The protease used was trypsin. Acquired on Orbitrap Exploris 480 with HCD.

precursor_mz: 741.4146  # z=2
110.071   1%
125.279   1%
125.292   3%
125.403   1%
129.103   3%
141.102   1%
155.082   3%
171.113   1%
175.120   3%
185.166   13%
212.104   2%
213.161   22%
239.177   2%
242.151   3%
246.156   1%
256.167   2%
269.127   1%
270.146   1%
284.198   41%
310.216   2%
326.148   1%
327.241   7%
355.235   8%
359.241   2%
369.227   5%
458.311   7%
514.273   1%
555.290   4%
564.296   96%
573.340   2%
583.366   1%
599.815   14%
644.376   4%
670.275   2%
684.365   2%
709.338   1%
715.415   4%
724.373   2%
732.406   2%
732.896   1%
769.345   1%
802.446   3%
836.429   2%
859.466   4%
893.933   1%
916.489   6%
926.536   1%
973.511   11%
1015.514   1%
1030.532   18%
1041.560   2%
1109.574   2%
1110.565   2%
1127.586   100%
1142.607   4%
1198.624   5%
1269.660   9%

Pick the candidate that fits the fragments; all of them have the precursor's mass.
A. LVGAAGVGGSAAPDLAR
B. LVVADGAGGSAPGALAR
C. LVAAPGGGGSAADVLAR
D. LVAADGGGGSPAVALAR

C
In terms of matched b and y ions, the counts are 5 for A, 5 for B, 20 for C and 11 for D.

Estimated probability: 99%
Ions assigned: 155.082: PG internal; 171.113: VA internal; 175.120: y1; 185.166: a2; 212.104: PGG internal; 213.161: b2; 242.151: VAA internal; 246.156: y2; 269.127: PGGG internal; 284.198: b3; 326.148: PGGGG internal; 327.241: a4; 355.235: b4; 359.241: y3; 458.311: y4; 555.290: y13-H2O++; 564.296: y13++; 573.340: y5; 599.815: y14++; 644.376: y6; 715.415: y7; 732.406: parent-H2O++; 732.896: parent-NH3++; 802.446: y8; 859.466: y9; 916.489: y10; 973.511: y11; 1030.532: y12; 1109.574: y13-H2O; 1110.565: y13-NH3; 1127.586: y13; 1198.624: y14; 1269.660: y15